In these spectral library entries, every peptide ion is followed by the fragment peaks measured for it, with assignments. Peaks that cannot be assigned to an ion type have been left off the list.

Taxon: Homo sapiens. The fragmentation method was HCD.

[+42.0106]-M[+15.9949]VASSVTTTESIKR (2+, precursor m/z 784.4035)
190.053 : 100 b1
935.516 : 92 y8
289.121 : 92 b2
1208.647 : 74 y11
360.158 : 66 b3
752.405 : 50 precursor-CH4SO++
1121.612 : 49 y10
1279.678 : 36 y12
775.883 : 29 precursor-NH3++
834.470 : 28 y7
689.881 : 26 y13++
1034.578 : 25 y9
175.119 : 24 y1
640.346 : 21 y12++
447.190 : 18 b4
733.419 : 16 y6
1378.749 : 15 y13
503.329 : 12 y4
383.194 : 11 b4-CH4SO
516.211 : 11 b5-H2O
604.827 : 10 y11++
258.145 : 10 int(VAS)
632.372 : 9 y5
261.127 : 9 a2
615.282 : 5 b6-H2O
225.124 : 5 b2-CH4SO
296.160 : 5 b3-CH4SO
171.113 : 5 int(VA)
429.180 : 4 b4-H2O
561.312 : 4 y10++
ID confidence: firm

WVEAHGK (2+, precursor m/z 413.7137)
541.272 : 100 y5
405.200 : 84 precursor-NH3++
640.340 : 74 y6
159.091 : 70 imm(W)
258.160 : 68 a2
341.193 : 30 y3
129.102 : 26 y1-H2O
338.146 : 25 int(EAH)
523.263 : 24 y5-H2O
110.072 : 20 imm(H)
204.134 : 19 y2
186.125 : 18 y2-H2O
320.135 : 9 int(EAH-H2O)
395.168 : 7 int(EAHG)
147.112 : 6 y1
437.212 : 6 int(VEAH)
130.086 : 5 y1-NH3
266.125 : 5 int(AHG)
286.155 : 5 b2
195.087 : 4 int(HG)
ID confidence: firm